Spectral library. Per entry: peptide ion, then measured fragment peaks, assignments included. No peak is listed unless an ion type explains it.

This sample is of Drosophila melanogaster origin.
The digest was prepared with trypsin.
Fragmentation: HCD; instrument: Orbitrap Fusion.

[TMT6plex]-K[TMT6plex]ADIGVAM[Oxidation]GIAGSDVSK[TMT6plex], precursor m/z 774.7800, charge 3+
230.170 : 39 (intact tag)
376.275 : 31 (y1)
387.249 : 77 (b3++)
443.791 : 10 (b4++)
463.308 : 64 (y2)
472.302 : 64 (b5++)
521.836 : 73 (b6++)
557.355 : 100 (b7++)
562.376 : 48 (y3)
587.428 : 8 (b1)
630.873 : 13 (b8++)
659.384 : 24 (b9++)
677.403 : 23 (y4)
764.436 : 23 (y5)
821.457 : 75 (y6)
886.578 : 7 (b4)
892.494 : 83 (y7)
943.598 : 21 (b5)
1005.579 : 8 (y8)
1014.672 : 10 (a6)
1042.667 : 18 (b6)
1062.600 : 21 (y9)
1113.704 : 14 (b7)
ID confidence: 99%

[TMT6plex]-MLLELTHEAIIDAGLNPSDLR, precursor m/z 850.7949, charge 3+
175.119 : 19 (y1)
230.170 : 14 (intact tag)
239.113 : 12 (int TH)
267.108 : 16 (int HE)
288.202 : 99 (y2)
320.134 : 10 (int HEA-H2O)
338.145 : 8 (int HEA)
361.210 : 15 (b1)
368.155 : 7 (int THE)
474.293 : 23 (b2)
525.303 : 23 (b7-H2O++)
534.308 : 42 (b7++)
570.286 : 16 (y5-NH3)
587.313 : 21 (y5)
587.377 : 25 (b3)
598.829 : 100 (b8++)
634.348 : 78 (b9++)
684.329 : 8 (y6-NH3)
690.890 : 9 (b10++)
691.391 : 10 (b10++ isotope)
701.356 : 13 (y6)
716.420 : 81 (b4)
804.945 : 7 (b12++)
805.447 : 10 (b12++ isotope)
814.440 : 7 (y7)
829.504 : 56 (b5)
871.461 : 25 (y8)
902.557 : 7 (a6)
912.541 : 40 (b6-H2O)
930.551 : 88 (b6)
942.498 : 69 (y9)
1057.525 : 48 (y10)
1170.608 : 44 (y11)
1283.692 : 19 (y12)
1354.729 : 23 (y13)
1483.771 : 9 (y14)
1484.774 : 9 (y14 isotope)
ID confidence: 99%

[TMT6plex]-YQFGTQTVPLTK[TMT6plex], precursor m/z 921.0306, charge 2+
230.170 : 68 (intact tag)
365.237 : 13 (a1)
376.275 : 26 (y1)
393.232 : 26 (b1)
477.322 : 24 (y2)
493.296 : 8 (a2)
521.290 : 34 (b2)
590.406 : 4 (y3)
640.364 : 9 (a3)
668.359 : 13 (b3)
669.447 : 4 (y4-H2O)
687.458 : 100 (y4)
725.380 : 11 (b4)
786.526 : 9 (y5)
798.432 : 7 (a5)
826.427 : 11 (b5)
887.575 : 7 (y6)
912.521 : 4 (precursor-NH3++)
926.491 : 5 (a6)
954.486 : 19 (b6)
1027.538 : 7 (a7)
1037.522 : 10 (b7-H2O)
1055.533 : 29 (b7)
1126.606 : 7 (a8)
1136.590 : 9 (b8-H2O)
1154.601 : 20 (b8)
1173.700 : 4 (y9)
1320.767 : 3 (y10)
ID confidence: 99%

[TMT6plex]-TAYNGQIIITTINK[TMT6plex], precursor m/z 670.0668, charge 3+
136.075 : 8 (Imm-Y)
172.071 : 6 (int NG)
186.087 : 6 (int GQ)
230.170 : 47 (intact tag)
376.275 : 34 (y1)
402.254 : 24 (b2)
473.291 : 7 (y2-NH3)
490.317 : 72 (y2)
565.317 : 26 (b3)
603.401 : 30 (y3)
679.360 : 20 (b4)
704.449 : 23 (y4)
736.381 : 16 (b5)
805.496 : 35 (y5)
836.445 : 13 (a6)
864.439 : 100 (b6)
918.580 : 17 (y6)
949.529 : 6 (a7)
977.523 : 43 (b7)
1090.606 : 12 (b8)
1091.609 : 12 (b8 isotope)
ID confidence: 99%

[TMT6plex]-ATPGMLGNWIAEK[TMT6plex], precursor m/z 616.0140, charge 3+
159.091 : 56 (Imm-W)
230.170 : 17 (intact tag)
285.155 : 3 (int LGN)
301.206 : 7 (b1)
374.259 : 3 (a2)
376.275 : 29 (y1)
402.254 : 23 (b2)
487.307 : 4 (y2-H2O)
505.317 : 28 (y2)
556.328 : 24 (b4)
558.345 : 2 (y3-H2O)
576.354 : 100 (y3)
659.373 : 13 (a5)
687.368 : 49 (b5)
689.438 : 31 (y4)
772.457 : 3 (a6)
800.452 : 14 (b6)
857.473 : 15 (b7)
875.516 : 4 (y5)
943.521 : 6 (a8)
971.516 : 36 (b8)
ID confidence: 99%